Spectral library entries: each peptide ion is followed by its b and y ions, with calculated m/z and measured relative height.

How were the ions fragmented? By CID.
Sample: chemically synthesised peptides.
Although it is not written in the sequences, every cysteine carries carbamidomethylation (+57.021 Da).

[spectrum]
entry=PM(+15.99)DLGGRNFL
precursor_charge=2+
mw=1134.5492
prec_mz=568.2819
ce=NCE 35
Ion m/z|height|Annotation
245.095|30|b2
279.170|5|y2
360.122|45|b3
372.179|2|b7^2+
429.200|18|b8^2+
446.238|12|y8^2+
473.206|32|b4
502.735|70|b9^2+
519.755|8|y9^2+
530.228|5|b5
549.314|2|y4
606.336|20|y5
663.357|100|y6
743.350|8|b7
776.441|48|y7
857.393|8|b8
891.468|92|y8
1004.462|5|b9
1038.504|18|y9

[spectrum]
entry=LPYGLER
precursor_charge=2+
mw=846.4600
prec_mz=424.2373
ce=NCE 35
Ion m/z|height|Annotation
175.119|1|y1
211.144|7|b2
304.162|1|y2
319.169|11|y5^2+
367.695|100|y6^2+
374.207|3|b3
417.246|2|y3
474.267|14|y4
637.330|29|y5
734.383|11|y6

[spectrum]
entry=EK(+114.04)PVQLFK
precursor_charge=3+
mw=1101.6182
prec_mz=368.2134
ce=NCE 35
Ion m/z|height|Annotation
147.113|5|y1
186.598|4|b2^2+
204.136|6|y3^2+
235.124|2|b3^2+
268.166|21|y4^2+
284.658|12|b4^2+
294.181|16|y2
317.700|3|y5^2+
348.687|41|b5^2+
372.188|1|b2
405.229|5|b6^2+
407.265|100|y3
469.241|2|b3
478.764|2|b7^2+
487.295|2|y7^2+
535.324|47|y4
568.309|5|b4
634.392|3|y5
696.367|1|b5
731.445|2|y6

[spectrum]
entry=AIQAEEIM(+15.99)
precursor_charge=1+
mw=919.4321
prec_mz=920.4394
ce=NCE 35
Ion m/z|height|Annotation
279.137|2|y2
313.187|4|b3
384.224|3|b4
408.180|2|y3
513.267|13|b5
537.222|6|y4
608.260|13|y5
642.309|77|b6
736.318|16|y6
755.393|100|b7

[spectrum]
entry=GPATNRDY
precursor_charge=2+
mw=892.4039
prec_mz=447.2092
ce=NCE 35
Ion m/z|height|Annotation
155.081|32|b2
182.081|20|y1
226.119|39|b3
297.108|18|y2
299.159|7|b6^2+
327.166|18|b4
334.654|2|y5^2+
356.672|31|b7^2+
370.172|15|y6^2+
418.698|35|y7^2+
441.209|8|b5
453.209|7|y3
567.252|62|y4
597.310|19|b6
668.300|100|y5
712.337|23|b7
739.337|70|y6

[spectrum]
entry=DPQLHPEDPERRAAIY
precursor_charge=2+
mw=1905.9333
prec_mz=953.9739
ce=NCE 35
Ion m/z|height|Annotation
591.289|1|b5
749.442|4|y6
817.384|8|b7
847.934|2|y14^2+
863.437|2|b15^2+
896.460|100|y15^2+
932.411|7|b8
975.537|19|y8
1090.564|1|y9
1158.506|1|b10